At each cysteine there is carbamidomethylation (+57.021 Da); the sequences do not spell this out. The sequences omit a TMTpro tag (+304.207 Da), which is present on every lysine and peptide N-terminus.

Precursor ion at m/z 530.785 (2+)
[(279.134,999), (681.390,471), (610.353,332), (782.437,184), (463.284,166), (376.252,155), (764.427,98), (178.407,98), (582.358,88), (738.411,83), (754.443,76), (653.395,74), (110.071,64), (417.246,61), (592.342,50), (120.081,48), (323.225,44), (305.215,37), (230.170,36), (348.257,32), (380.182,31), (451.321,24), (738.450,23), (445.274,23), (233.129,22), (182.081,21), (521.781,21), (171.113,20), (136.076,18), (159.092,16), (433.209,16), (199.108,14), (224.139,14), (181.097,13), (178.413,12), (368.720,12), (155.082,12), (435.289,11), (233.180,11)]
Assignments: Imm-F at 120.081, Imm-Y at 136.076, internal TP-CO at 171.113, internal TP-H2O at 181.097, y1 at 182.081, internal TP at 199.108, y2 at 279.134, intact tag at 305.215, a1 at 348.257, b1 at 376.252, y3 at 380.182, y4-H2O at 433.209, a2 at 435.289, b2-H2O at 445.274, b2 at 463.284, prec-H2O^2 at 521.781, a3 at 582.358, b3-H2O at 592.342, b3 at 610.353, a4 at 653.395, b4 at 681.390, a5 at 754.443, b5-H2O at 764.427, b5 at 782.437
Rank 1: ASFATPY (confidence 0.99)
PTMs: only the fixed ones
Molecular formula: C44[13C]7H74N8[15N]2O14
Matched intensity: 85%
Protein match: Probable bifunctional dTTP/UTP pyrophosphatase/methyltransferase protein (ASMTL, O95671)
Residues: 49-55
Taxon: Homo sapiens
Measured neutral mass: 1059.555 Da
Cleavage: one end was not made by the enzyme

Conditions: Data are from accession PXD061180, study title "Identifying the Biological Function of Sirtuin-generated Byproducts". The sample is from Homo sapiens. Recorded for this sample: strain: HCT116; material: cell lysate; extract: soluble fraction after 48-58 °C heat gradient; multiplexed treatments: water control, O-acetyl-ADP-ribose, ADP-ribose, nicotinamide, NAD, AMP (1 mM each). Proteins were subjected to digestion with trypsin. Recorded with HCD fragmentation (instrument: Orbitrap Fusion Lumos).